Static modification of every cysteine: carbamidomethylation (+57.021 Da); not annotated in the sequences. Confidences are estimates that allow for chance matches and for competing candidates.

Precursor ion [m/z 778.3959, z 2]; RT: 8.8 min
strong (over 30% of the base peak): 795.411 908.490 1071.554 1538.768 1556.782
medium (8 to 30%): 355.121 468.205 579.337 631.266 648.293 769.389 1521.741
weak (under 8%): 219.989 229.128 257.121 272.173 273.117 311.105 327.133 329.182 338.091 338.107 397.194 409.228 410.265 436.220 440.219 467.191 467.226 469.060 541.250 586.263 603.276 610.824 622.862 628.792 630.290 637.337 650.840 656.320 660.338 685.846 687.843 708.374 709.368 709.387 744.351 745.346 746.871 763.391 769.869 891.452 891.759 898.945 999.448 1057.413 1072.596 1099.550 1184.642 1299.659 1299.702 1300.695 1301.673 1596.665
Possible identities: unassigned

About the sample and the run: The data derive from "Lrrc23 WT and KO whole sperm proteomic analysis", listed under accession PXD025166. This one is from Mus musculus. The study asks how loss of LRRC23, a protein needed to stabilise the sperm axoneme, changes the sperm proteome. Whole sperm from Lrrc23 wild-type and knockout mice were compared by label-free proteomics, one run per genotype. Sperm lysed in 6 M urea, methanol-chloroform precipitation, Rapigest, DTT reduction, iodoacetamide alkylation, in-solution trypsin digestion, C18 tip cleanup; nanoLC C18 18-min gradient on timsTOF Pro, positive mode. The sample: material: sperm; genotype: Lrrc23 knockout; extract: urea lysate, trypsin digest. Proteins were cut into peptides with trypsin. Source instrument: timsTOF Pro.